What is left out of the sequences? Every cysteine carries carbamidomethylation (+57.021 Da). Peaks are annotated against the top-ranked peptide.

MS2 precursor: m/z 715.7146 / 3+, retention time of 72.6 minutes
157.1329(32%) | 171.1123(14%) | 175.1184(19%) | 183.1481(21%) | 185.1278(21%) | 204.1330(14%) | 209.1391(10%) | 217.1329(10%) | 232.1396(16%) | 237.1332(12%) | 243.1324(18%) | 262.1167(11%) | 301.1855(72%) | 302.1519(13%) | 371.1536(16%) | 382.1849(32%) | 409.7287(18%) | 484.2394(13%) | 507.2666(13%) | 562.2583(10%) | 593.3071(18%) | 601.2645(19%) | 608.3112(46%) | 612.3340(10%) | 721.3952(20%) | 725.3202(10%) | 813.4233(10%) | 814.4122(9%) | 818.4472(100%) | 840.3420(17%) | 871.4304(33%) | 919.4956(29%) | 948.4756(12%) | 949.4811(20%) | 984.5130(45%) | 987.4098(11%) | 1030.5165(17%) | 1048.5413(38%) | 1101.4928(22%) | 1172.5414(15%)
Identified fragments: y1 at 175.1184, y4 at 507.2666, y5 at 608.3112, y6 at 721.3952, y7 at 818.4472, y7 2+ at 409.7287, y8 at 919.4956, y9 at 1048.5413, b2 at 171.1123, b3 at 302.1519, b9 at 871.4304, b10 at 984.5130, y15-NH3 2+ at 814.4122, internal-EI at 243.1324, internal-NF at 262.1167, internal-PSGE at 371.1536, internal-PSGEI at 484.2394
Best match: GLMAKPSGEIIETPITANFR - secure, 99%
Modified residues: none
Mass error: -3.7 ppm
Share of listed intensity explained: 51%
Source protein: DNA-directed RNA polymerase subunit beta' (rpoC, A0A0K2G9J9)
Protein positions: 727-746
Protein's organism: Nitrospira moscoviensis

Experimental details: Source organism: Nitrospira moscoviensis. The sample: run type: fraction series; strain: M-1; genome: NZ_CP011801.1; material: cells; medium: NOB mineral salts medium with nitrite; setting: membrane bioreactor, steady state; extract: soluble protein fraction, high pH reversed-phase fractionated; fraction: high pH fraction 8. The protease here was trypsin. Run on Q Exactive.